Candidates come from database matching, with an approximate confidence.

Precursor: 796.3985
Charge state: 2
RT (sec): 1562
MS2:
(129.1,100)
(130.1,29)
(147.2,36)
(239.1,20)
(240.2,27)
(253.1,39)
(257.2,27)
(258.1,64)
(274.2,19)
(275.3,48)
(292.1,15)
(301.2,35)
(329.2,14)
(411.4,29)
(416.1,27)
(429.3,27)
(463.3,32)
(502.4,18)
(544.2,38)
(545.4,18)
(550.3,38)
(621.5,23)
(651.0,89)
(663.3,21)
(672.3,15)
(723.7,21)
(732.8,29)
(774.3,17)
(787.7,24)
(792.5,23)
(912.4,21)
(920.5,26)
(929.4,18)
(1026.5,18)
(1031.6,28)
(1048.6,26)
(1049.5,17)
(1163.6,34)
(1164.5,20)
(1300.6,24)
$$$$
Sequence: KYHDQKELSGMQK
P(correct): 99%
Modified residues: none
Formula: C68H110N20O22S
Calculated mass: 1590.7824 Da
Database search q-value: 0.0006
Neutral mass: 1590.782 Da
What each peak is: 129.1 y1-H2O, 147.2 y1, 257.2 y2-H2O, 274.2 b2-H2O, 275.3 y2, 292.1 b2, 411.4 b3-H2O, 429.3 b3, 463.3 y4, 544.2 b4, 545.4 b4 13C, 550.3 y5, 651.0 y11 2+, 663.3 y6, 672.3 b5, 732.8 y12 2+, 774.3 y7-H2O, 787.7 precursor-H2O 2+, 792.5 y7, 912.4 b7-NH3, 920.5 y8, 929.4 b7, 1031.6 y9-NH3, 1048.6 y9, 1049.5 y9 13C, 1163.6 y10, 1164.5 y10 13C, 1300.6 y11

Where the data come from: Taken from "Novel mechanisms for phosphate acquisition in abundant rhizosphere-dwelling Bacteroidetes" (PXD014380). Taxonomy: Flavobacterium sp. 316. Sample conditions: strain: DSM2064 (UW101); treatment: phosphate deplete; dose: 50 µM KH2PO4; medium: Minimal A medium with glucose. Digestion: trypsin. Spectra were acquired on Orbitrap Fusion ETD. Fragment m/z values are accurate only to about 0.5.